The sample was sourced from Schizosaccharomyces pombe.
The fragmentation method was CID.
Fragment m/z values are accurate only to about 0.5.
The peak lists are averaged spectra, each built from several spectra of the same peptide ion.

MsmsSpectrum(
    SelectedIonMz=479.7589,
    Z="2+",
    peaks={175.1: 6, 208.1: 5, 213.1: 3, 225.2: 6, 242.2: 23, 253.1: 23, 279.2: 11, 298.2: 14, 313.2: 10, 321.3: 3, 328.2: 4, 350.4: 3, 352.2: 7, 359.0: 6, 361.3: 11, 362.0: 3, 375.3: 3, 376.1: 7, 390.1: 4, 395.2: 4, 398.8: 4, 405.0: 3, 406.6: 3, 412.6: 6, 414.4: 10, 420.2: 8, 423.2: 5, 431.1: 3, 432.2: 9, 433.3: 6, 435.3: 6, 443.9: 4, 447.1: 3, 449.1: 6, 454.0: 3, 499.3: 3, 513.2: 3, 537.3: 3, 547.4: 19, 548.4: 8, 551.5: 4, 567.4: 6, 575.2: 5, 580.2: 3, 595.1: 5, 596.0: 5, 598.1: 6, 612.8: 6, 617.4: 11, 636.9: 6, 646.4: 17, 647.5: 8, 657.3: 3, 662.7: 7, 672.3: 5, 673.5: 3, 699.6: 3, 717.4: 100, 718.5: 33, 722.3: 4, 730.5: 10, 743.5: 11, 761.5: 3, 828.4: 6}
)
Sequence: LQAVDAWR [confident, 99%]
PTMs: none; Explained intensity: 50%; Source protein: Beige protein homolog 1 (lvs1, Q7LKZ7); Stretches of unproven order: L1-Q2
Fragment ions: 717.4 [y6], 718.5 [y6 isotope], 242.2 [b2], 547.4 [y4], 646.4 [y5], 361.3 [y2], 313.2 [b3], 414.4 [y3-H2O or y7-H2O²⁺], 432.2 [y3], 548.4 [y4 isotope], 647.5 [y5 isotope], 828.4 [y7-NH3], 225.2 [b2-NH3], 175.1 [y1], 395.2 [b4-NH3]